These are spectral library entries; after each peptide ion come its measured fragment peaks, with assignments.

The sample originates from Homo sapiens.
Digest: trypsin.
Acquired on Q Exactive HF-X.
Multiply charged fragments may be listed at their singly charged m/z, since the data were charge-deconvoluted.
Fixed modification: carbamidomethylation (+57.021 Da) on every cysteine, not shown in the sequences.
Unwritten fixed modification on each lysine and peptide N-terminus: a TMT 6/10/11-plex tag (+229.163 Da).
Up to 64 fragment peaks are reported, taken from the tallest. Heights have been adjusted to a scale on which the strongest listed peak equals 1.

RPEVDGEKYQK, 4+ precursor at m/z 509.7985
102.06; 0.02 immonium E
110.07; 0.02
112.09; 0.02 immonium R-NH3
136.08; 0.05 immonium Y
156.12; 0.02
173.15; 0.02
175.12; 0.05
188.16; 0.02
193.64; 0.02 b1^2+
214.67; 0.04
227.10; 0.01
230.17; 0.25 intact tag
344.25; 0.04
369.25; 0.08
376.28; 0.11 y1
386.27; 0.03 b1
487.31; 0.03 y2-NH3
504.34; 0.10 y2
544.98; 0.01
561.34; 0.04
567.35; 0.02
584.37; 0.04 a3
595.34; 0.10 b3-NH3
612.37; 0.09 b3
667.40; 0.08 y3
683.44; 0.03
754.48; 0.04
809.44; 0.01 b5-NH3
826.46; 0.25 b5
863.48; 0.03
984.54; 0.03 a7
1012.53; 0.06 b7
1024.66; 0.03 y4
1029.56; 0.03
1053.60; 0.07
1210.72; 0.12 y6
1213.67; 0.03
1320.75; 0.03
1325.75; 0.09 y7
1341.79; 0.02 a8
1348.73; 0.02
1352.76; 0.02 b8-NH3
1369.79; 0.02 b8
1375.73; 0.02
1424.82; 0.02 y8
1475.87; 0.08
1504.85; 0.04
1633.98; 0.01
1650.92; 0.08 y10
1660.91; 0.02 b10
1662.98; 0.02
1678.92; 0.06
1703.92; 0.04
1709.93; 0.02
1721.94; 0.12
1726.95; 0.07
1747.06; 0.02
1807.02; 0.06
1863.04; 0.18
1879.06; 0.77
1909.06; 0.02
1938.09; 0.02
2018.18; 0.03
2036.19; 1.00 parent
Estimated probability: 99%